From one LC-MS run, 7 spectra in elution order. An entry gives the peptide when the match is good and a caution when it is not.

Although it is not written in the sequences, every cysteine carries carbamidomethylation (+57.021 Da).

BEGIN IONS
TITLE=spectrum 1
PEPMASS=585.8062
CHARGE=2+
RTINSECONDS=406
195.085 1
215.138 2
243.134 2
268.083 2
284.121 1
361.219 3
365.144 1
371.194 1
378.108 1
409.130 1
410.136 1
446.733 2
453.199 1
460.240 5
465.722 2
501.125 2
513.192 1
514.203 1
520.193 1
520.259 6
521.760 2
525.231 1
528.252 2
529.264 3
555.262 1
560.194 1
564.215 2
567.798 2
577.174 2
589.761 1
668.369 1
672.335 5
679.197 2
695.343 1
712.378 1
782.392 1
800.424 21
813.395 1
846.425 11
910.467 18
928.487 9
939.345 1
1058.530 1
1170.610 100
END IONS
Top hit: unidentified

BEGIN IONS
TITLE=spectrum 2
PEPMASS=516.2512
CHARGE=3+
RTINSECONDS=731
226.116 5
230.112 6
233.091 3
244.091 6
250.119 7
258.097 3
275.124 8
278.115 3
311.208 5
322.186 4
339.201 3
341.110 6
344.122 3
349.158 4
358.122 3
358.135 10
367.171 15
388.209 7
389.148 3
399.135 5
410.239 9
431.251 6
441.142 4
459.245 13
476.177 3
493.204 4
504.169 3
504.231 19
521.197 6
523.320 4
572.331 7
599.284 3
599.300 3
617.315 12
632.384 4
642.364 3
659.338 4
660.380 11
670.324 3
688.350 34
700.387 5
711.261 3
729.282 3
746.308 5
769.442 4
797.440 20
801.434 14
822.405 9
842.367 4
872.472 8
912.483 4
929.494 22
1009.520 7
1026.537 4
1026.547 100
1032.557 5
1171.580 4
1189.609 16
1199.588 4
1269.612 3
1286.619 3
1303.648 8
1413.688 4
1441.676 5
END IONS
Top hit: unassigned

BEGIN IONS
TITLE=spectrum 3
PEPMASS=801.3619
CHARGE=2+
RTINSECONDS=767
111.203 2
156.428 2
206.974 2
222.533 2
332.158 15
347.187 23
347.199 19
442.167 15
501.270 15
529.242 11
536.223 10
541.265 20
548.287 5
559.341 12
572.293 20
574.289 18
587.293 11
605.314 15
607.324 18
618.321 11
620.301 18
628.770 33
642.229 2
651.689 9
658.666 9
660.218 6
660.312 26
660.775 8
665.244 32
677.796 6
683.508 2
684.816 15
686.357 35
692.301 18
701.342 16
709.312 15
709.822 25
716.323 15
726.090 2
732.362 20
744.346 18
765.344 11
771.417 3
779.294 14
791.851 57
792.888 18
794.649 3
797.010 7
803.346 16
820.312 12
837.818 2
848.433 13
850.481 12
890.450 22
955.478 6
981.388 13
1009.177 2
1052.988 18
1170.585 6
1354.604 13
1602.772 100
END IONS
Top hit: not identified

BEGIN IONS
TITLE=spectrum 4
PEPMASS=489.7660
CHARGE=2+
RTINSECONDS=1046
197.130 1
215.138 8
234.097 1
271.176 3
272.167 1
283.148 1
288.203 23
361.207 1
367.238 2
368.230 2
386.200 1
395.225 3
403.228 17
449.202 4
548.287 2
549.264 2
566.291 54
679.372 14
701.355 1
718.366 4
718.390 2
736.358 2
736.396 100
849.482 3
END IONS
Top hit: none found

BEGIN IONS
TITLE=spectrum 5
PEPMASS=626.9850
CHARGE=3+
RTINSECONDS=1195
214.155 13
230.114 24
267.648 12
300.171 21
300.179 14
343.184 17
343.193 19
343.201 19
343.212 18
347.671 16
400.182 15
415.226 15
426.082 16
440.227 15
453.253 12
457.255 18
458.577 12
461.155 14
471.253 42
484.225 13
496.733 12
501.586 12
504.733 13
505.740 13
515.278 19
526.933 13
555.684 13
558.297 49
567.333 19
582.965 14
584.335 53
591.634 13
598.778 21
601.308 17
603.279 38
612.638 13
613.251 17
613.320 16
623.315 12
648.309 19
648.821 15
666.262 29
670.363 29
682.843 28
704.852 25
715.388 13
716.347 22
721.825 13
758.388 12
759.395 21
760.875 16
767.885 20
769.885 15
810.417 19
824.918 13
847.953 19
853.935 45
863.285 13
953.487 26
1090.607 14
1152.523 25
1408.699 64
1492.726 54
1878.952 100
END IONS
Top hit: no peptide assigned

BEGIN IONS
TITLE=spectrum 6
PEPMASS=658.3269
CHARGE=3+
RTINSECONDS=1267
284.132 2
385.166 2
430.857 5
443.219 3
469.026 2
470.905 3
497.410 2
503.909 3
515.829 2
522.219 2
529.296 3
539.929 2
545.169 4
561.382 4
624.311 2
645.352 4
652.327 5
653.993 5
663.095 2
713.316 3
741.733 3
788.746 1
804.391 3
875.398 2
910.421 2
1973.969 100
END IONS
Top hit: no confident match

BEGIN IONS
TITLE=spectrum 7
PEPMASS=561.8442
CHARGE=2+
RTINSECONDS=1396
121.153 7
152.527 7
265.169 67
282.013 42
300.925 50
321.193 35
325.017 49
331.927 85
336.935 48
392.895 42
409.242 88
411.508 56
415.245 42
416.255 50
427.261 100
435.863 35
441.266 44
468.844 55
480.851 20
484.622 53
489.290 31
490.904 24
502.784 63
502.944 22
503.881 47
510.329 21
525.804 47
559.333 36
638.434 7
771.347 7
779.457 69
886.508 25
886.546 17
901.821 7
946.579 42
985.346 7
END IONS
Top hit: not identified

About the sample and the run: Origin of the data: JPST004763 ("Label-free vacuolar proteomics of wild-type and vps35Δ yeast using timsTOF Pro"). Sample origin: Saccharomyces cerevisiae. Recorded for this sample: strain: BY4741; material: isolated vacuoles; genotype: wild type; time: stationary phase. The enzyme used for digestion was trypsin. Spectrometer: timsTOF Pro.